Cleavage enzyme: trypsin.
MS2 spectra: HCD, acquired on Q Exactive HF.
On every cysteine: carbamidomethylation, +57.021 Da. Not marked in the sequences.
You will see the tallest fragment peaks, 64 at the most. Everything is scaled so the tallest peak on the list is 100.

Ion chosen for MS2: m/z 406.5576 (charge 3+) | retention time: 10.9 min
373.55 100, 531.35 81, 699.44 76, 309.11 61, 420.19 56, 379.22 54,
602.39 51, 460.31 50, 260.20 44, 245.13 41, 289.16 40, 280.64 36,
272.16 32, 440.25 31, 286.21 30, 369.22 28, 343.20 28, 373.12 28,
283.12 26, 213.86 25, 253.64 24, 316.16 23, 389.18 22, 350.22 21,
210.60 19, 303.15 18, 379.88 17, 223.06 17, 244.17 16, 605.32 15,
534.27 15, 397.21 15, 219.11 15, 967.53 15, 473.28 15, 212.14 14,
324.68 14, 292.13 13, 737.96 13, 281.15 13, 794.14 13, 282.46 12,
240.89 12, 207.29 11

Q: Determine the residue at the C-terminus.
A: Lysine [K].

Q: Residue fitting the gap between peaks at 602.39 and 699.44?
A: The gap equals 97.05 and corresponds to proline (P), which has a residue mass of 97.05.

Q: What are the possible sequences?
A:
* ENM[Oxidation]KPAAK[Lactyl]LK - 0.90

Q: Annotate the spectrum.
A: 260.20 y2 | 460.31 y3 | 531.35 y4 | 602.39 y5 | 699.44 y6 | 350.22 y6(2+) | 373.12 b3-H2O | 343.20 int(AAK[Lactyl]) | 440.25 int(PAAK[Lactyl])

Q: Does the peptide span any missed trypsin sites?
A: Count: 0.